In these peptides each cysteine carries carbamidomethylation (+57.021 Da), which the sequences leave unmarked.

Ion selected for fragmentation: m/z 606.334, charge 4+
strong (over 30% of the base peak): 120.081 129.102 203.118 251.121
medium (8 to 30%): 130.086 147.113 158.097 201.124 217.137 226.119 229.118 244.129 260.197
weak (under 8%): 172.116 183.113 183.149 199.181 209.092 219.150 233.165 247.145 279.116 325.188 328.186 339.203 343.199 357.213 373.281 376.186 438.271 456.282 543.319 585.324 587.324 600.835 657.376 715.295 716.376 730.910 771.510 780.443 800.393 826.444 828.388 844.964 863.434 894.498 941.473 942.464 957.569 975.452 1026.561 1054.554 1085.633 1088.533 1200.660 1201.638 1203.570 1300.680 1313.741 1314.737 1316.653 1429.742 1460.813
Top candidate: FMIDKVEVFLDQADREILIK (very high)
Molecular formula: C111H180N26O32S
Protein: Uncharacterized protein (TDE_1642, Q73M67)
Taxon: Treponema denticola
Observed mass: 2421.307 Da
Residues the ladder does not order: F1-M2, I3-K5, A13-D14, R15-I17
Assigned peaks:
  147.113 y1
  260.197 y2
  373.281 y3
  771.510 y6
  957.569 y8
  1085.633 y9
  543.319 y9 2+
  1200.660 y10
  600.835 y10 2+
  1313.741 y11
  657.376 y11 2+
  1460.813 y12
  730.910 y12 2+
  780.443 y13 2+
  844.964 y14 2+
  894.498 y15 2+
  279.116 b2
  863.434 b7
  129.102 y1-H2O
  130.086 y1-NH3
  716.376 b6-H2O
  251.121 a2
  201.124 ID-CO internal
  219.150 VF-CO internal
  229.118 ID internal
  244.129 DK internal
  247.145 VF internal
  328.186 VEV internal
  343.199 DKV internal
  357.213 IDK internal
  376.186 EVF internal
  456.282 IDKV internal
  120.081 immonium F
  1314.737 y11 isotope

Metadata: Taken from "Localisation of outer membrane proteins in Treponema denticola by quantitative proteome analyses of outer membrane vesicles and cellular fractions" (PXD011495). Source organism: Treponema denticola ATCC 35405. SDS-PAGE for 6 min, in-gel trypsin digestion, Orbitrap (Q Exactive) LC-MS/MS, label-free quantification with MaxQuant. Sample details: strain: ATCC 35405. The protein sample was treated with trypsin for digestion. The spectra come from Q Exactive, and fragmentation was by HCD.